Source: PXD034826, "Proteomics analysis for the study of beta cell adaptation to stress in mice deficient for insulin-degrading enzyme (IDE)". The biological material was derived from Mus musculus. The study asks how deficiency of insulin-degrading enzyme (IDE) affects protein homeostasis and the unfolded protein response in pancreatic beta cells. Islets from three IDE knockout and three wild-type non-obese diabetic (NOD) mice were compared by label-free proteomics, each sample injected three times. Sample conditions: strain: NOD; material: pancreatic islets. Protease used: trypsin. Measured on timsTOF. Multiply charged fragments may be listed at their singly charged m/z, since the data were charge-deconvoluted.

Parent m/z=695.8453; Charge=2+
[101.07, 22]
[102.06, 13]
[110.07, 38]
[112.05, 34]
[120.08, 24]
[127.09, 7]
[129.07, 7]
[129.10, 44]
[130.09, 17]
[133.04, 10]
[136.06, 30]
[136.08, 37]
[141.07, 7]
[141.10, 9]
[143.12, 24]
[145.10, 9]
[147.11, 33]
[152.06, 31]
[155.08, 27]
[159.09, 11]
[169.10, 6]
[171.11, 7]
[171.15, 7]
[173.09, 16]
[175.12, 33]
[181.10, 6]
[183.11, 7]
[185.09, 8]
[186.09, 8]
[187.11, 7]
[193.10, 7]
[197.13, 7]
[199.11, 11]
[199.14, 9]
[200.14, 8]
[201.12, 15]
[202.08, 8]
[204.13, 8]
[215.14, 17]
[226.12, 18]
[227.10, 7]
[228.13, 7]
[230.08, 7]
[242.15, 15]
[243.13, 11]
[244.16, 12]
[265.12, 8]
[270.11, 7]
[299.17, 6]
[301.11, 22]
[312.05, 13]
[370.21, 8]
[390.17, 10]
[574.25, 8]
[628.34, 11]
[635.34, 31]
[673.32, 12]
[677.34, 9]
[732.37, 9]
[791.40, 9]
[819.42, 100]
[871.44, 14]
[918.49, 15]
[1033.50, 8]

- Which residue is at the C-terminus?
  That is lysine (K).

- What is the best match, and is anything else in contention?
  ATANDVPSPYEVK, near certain

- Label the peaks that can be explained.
  - 102.06: immonium E
- 129.10: y1-18
- 130.09: y1-17
- 136.08: immonium Y
- 145.10: a2
- 147.11: y1
- 155.08: b2-18
- 173.09: b2
- 226.12: b3-18
- 301.11: internal AND
- 390.17: internal PYE
- 574.25: internal PSPYE
- 635.34: y5
- 673.32: internal PSPYEV
- 819.42: y7
- 918.49: y8

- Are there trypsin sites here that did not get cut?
  None present.

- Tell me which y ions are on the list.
  y1, y5, y7 and y8.

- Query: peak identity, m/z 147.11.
  At m/z 147.11 the ion is y1, which denotes the last residue (K), charge 1+.